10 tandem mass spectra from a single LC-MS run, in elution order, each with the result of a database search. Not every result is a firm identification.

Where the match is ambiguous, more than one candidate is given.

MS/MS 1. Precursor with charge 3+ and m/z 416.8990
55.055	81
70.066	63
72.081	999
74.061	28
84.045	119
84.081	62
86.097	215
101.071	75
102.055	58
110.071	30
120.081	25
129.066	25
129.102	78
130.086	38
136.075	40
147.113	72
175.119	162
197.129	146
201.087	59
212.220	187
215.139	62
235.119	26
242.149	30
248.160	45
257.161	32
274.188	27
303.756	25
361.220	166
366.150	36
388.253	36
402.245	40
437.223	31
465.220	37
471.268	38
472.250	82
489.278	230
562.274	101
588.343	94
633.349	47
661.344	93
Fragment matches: 70.066 = immonium P, 72.081 = immonium V, 84.045 = immonium Q-NH3, 101.071 = immonium Q, 110.071 = immonium H, 175.119 = y_1, 197.129 = b_2, 235.119 = internal PH, 257.161 = y_2-NH3, 274.188 = y_2, 361.220 = y_3, 471.268 = y_4-H2O, 472.250 = y_4-NH3, 489.278 = y_4, 562.274 = b_7, 588.343 = y_5, 633.349 = a_8, 661.344 = b_8
Best hit: VPHGGGGVVQSVR, probability 0.99
Explained intensity: 66% | Source protein: DNA-directed RNA polymerase subunit beta (rpoB, A0A3F3HHE0) | Protein's organism: Fructobacillus tropaeoli | Measured neutral mass: 1247.675 Da | Residues the ladder does not order: V1-P2, H3-G7

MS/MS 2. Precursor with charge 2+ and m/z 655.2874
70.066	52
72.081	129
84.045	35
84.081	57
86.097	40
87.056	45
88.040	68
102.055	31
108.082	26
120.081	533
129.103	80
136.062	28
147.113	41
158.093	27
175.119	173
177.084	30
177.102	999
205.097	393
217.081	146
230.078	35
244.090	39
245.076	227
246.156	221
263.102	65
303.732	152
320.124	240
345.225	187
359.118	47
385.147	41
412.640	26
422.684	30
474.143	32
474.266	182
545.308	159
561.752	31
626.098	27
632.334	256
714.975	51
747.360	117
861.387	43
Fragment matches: 72.081 = immonium V, 84.045 = immonium E-H2O, 87.056 = immonium N, 88.040 = immonium D, 102.055 = immonium E, 120.081 = immonium F, 158.093 = y_1-NH3, 175.119 = y_1, 177.102 = a_2, 205.097 = b_2, 217.081 = internal DE-CO, 230.078 = internal ND, 245.076 = internal DE, 246.156 = y_2, 263.102 = internal FD, 320.124 = b_3, 345.225 = y_3, 359.118 = internal DEN, 474.143 = internal DEND, 474.266 = y_4, 545.308 = y_5, 632.334 = y_6, 747.360 = y_7
Best hit: GFDENDSAEVAR, probability 0.99
Explained intensity: 85% | Source protein: Serine hydroxymethyltransferase (glyA, A0A3F3H747) | Protein's organism: Fructobacillus tropaeoli | Measured neutral mass: 1308.560 Da | Residues the ladder does not order: G1-F2, E4-N5

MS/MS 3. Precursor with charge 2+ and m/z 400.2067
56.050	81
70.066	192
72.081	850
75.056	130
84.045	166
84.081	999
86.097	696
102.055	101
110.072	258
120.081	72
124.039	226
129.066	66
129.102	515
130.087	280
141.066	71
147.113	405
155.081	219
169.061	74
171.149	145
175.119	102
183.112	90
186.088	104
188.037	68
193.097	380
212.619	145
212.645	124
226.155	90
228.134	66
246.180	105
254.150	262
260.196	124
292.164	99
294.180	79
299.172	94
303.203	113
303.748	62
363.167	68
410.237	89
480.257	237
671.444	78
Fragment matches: 84.081 = immonium K-NH3, 86.097 = immonium L/I, 120.081 = immonium F, 129.102 = y_1-H2O, 130.087 = y_1-NH3, 141.066 = b_2-CH4SO, 147.113 = y_1, 294.180 = y_2
Best hit: GM[Oxidation]STLFK, probability 0.85 / none of these, probability 0.15
Explained intensity: 38% | Source protein: Phosphoketolase (FTRO_0080320, A0A3F3H105) | Protein's organism: Fructobacillus tropaeoli | Measured neutral mass: 798.399 Da | Residues the ladder does not order: G1-L5

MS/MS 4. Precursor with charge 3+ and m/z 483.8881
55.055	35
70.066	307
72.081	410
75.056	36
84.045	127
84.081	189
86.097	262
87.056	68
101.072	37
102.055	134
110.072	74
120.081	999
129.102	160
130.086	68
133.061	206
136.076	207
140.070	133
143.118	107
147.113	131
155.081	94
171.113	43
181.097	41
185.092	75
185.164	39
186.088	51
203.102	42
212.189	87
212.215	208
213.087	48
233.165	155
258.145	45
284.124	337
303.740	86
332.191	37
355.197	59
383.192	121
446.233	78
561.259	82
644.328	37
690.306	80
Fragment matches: 70.066 = immonium P, 72.081 = immonium V, 84.045 = immonium E-H2O, 84.081 = immonium K-NH3, 87.056 = immonium N, 101.072 = immonium Q, 102.055 = a_1, 120.081 = immonium F, 129.102 = y_1-H2O, 130.086 = y_1-NH3, 147.113 = y_1, 155.081 = internal PG, 186.088 = internal GQ, 203.102 = a_2, 213.087 = b_2-H2O, 258.145 = y_2-NH3, 284.124 = internal PGE, 332.191 = y_3, 383.192 = internal PGEV, 446.233 = y_4, 561.259 = y_5, 690.306 = y_6
Best hit: ETPGEVFEDNGQK, probability 0.90
Explained intensity: 66% | Measured neutral mass: 1448.642 Da | Residues the ladder does not order: E1-F7, G11-Q12

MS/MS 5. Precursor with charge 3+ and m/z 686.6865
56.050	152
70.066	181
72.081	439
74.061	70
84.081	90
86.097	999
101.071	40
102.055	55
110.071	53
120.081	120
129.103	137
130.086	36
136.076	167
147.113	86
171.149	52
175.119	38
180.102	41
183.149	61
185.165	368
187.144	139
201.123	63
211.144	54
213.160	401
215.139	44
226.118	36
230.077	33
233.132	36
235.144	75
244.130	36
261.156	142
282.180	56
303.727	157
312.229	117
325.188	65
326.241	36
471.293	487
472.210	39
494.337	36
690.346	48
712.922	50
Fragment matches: 70.066 = immonium P, 72.081 = immonium V, 74.061 = y_1^2+, 84.081 = immonium K-NH3, 86.097 = immonium L/I, 102.055 = immonium E, 129.103 = y_1-H2O, 130.086 = y_1-NH3, 147.113 = y_1, 183.149 = internal PL-CO, 185.165 = a_2, 187.144 = internal LT-CO, 211.144 = internal PL, 213.160 = b_2, 215.139 = internal LT, 230.077 = internal ND, 244.130 = y_2-NH3, 261.156 = y_2, 325.188 = internal PLN, 471.293 = y_4
Best hit: IVNDELTALM[Oxidation]GDEAVPLNK, probability 0.60 / none of these, probability 0.40
Measured neutral mass: 2057.038 Da

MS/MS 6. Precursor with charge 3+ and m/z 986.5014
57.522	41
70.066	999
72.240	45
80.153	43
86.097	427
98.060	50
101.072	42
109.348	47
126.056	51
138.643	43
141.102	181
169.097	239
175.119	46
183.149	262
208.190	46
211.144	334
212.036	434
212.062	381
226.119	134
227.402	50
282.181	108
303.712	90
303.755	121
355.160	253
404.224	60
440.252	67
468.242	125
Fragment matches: 70.066 = immonium P, 86.097 = immonium L/I, 101.072 = immonium Q, 141.102 = internal PA-CO, 169.097 = internal PA, 175.119 = y_1, 183.149 = a_2, 211.144 = b_2, 226.119 = internal PAG, 282.181 = b_3, 355.160 = internal PAGE, 404.224 = y_4, 440.252 = a_5, 468.242 = b_5
Best hit: IPAGEYDVVIEAVGRPETQESAIEASAR, probability 0.60 / none of these, probability 0.40
Measured neutral mass: 2956.482 Da

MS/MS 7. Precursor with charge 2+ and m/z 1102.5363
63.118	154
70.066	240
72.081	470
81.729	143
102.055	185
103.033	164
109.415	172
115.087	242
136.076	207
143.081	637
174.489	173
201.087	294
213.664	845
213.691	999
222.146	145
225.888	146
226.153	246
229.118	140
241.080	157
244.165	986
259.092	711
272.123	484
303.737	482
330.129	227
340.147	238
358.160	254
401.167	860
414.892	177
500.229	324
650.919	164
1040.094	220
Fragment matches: 70.066 = immonium P, 72.081 = immonium V, 102.055 = immonium E, 115.087 = a_2, 143.081 = b_2, 226.153 = y_2-H2O, 244.165 = y_2, 272.123 = b_3, 330.129 = internal AEE, 340.147 = internal EEV-H2O, 358.160 = internal EEV, 401.167 = b_4, 500.229 = b_5
Best hit: AAEEVEDVDLTQVDFADLPK, probability 0.90
Explained intensity: 50% | Source protein: UvrABC system protein B (uvrB, A0ABM9MZS2) | Protein's organism: Fructobacillus tropaeoli | Measured neutral mass: 2203.058 Da | Residues the ladder does not order: E6-L18, P19-K20

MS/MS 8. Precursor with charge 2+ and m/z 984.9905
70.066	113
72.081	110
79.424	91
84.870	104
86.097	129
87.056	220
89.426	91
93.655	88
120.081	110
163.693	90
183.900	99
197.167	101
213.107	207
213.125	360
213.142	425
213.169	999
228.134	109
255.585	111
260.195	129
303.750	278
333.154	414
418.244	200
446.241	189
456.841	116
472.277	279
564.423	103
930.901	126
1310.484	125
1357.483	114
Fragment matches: 70.066 = immonium P, 72.081 = immonium V, 86.097 = immonium L/I, 87.056 = immonium N, 120.081 = immonium F, 260.195 = y_2, 333.154 = b_3, 418.244 = a_4, 446.241 = b_4, 472.277 = y_4
Best hit: AFNLMVSTINENYPDLK, probability 0.90
Explained intensity: 34% | Measured neutral mass: 1967.966 Da | Residues the ladder does not order: A1-N3, M5-Y13, P14-D15, L16-K17

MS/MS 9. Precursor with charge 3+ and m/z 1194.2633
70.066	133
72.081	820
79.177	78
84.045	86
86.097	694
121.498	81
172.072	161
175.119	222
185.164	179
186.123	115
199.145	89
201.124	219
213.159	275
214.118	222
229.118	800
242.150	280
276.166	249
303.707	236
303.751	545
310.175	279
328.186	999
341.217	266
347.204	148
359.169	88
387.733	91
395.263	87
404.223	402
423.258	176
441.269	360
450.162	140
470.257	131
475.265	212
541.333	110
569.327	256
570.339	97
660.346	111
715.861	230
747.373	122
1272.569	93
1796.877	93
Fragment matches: 70.066 = immonium P, 72.081 = immonium V, 84.045 = immonium E-H2O, 86.097 = immonium L/I, 172.072 = internal GN, 175.119 = y_1, 185.164 = internal VL-CO, 186.123 = internal VN-CO, 199.145 = internal VV, 201.124 = a_2, 213.159 = internal VL, 214.118 = internal VN, 229.118 = b_2, 242.150 = internal LQ, 276.166 = y_2, 310.175 = b_3-H2O, 328.186 = b_3, 341.217 = internal VLQ, 347.204 = y_3, 359.169 = internal PFN, 404.223 = y_4, 423.258 = b_4-H2O, 441.269 = b_4, 450.162 = internal GNYD, 475.265 = y_5, 541.333 = a_5, 569.327 = b_5, 660.346 = y_7, 747.373 = y_8
Best hit: EVVLQPFNATDTLGNYDVLVNVNGGGFSGQAGATR, probability 0.90
Explained intensity: 82% | Source protein: Small ribosomal subunit protein uS9 (rpsI, A0A3F3HGJ4) | Protein's organism: Fructobacillus tropaeoli | Measured neutral mass: 3579.768 Da | Residues the ladder does not order: E1-V2, P6-F27, G29-Q30

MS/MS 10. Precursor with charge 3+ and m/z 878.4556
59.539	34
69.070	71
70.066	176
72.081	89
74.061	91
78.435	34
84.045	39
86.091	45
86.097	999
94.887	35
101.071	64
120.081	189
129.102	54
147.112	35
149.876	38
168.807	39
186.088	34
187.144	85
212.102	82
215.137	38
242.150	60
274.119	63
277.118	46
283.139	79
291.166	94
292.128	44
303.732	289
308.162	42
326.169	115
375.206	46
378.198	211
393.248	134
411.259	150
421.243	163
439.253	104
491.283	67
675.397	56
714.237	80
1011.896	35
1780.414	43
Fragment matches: 70.066 = immonium P, 74.061 = y_1^2+, 84.045 = a_1, 86.097 = immonium L/I, 101.071 = immonium Q, 120.081 = immonium F, 129.102 = y_1-H2O, 147.112 = y_1, 186.088 = internal QG, 187.144 = internal LT-CO, 212.102 = internal NP, 215.137 = internal LT, 242.150 = internal IQ, 274.119 = internal GSF-H2O, 277.118 = internal FE, 283.139 = internal PNA, 291.166 = y_3, 292.128 = internal GSF, 308.162 = b_3-H2O, 326.169 = b_3, 378.198 = y_4, 411.259 = a_4, 421.243 = b_4-H2O, 439.253 = b_4, 491.283 = y_5, 675.397 = y_7
Best hit: [Gln->pyro-Glu]-QLTIQGSFINPNAFEDSLALLSSGK, probability 0.90
Explained intensity: 76% | Source protein: Threonine dehydrogenase or Mannitol dehydrogenase (Mdh) (FTRO_0013510, A0A3F3GZ18) | Protein's organism: Fructobacillus tropaeoli | Measured neutral mass: 2632.345 Da | Residues the ladder does not order: Q1-T3, Q5-L18, A19-L20, S23-G24

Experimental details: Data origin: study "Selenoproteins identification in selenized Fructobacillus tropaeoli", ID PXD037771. The origin of the sample is Fructobacillus tropaeoli. Sample details: strain: CRL 2034; material: cell-free extract; medium: MRSf; time: 24 h growth; extract: size-exclusion chromatography selenium peak fraction, trypsin digest. Cleavage enzyme: trypsin. Recorded with HCD fragmentation (instrument: Q Exactive HF).